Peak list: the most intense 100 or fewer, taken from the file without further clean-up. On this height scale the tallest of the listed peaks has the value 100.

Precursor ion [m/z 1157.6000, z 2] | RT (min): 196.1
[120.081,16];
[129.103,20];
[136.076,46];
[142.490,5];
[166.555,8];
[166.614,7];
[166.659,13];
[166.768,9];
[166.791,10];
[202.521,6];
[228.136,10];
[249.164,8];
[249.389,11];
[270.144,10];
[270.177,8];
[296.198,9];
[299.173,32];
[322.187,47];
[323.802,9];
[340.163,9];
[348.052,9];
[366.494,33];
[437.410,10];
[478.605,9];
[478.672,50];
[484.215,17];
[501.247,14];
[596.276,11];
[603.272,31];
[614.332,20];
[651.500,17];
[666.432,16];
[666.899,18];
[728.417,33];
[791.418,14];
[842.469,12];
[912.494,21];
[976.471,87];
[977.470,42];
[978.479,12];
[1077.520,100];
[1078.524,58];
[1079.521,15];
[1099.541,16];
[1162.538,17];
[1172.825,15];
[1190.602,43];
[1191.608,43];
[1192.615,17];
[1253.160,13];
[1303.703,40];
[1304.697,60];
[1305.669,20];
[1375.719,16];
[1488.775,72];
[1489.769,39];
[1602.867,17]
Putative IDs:
#1 (ac)-VGC(cam)LQLINALITPAEELDFR	90%
Mods: acetylation on the N-terminus and carbamidomethylation on C3
Mass error: -8.0 ppm
Intensity explained: 46%
Bond coverage: 5 of 19
Assignments:
1077.520 → y9
976.471 → y8
1488.775 → y13
1078.524 → y9 M+1
322.187 → y2
1191.608 → y10 M+1
1190.602 → y10
977.470 → y8 M+1
1489.769 → y13 M+1
299.173 → internal-INA
1192.615 → y10 M+2
120.081 → immonium F
1079.521 → y9 M+2
978.479 → y8 M+2
270.144 → internal-TPA

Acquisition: The origin of the sample is Homo sapiens. The sample: run type: fraction series; strain: HEK293; material: cells; dose: 25 µg peptide; fraction: 01. Protein cleavage by trypsin. The data were collected using HCD fragmentation.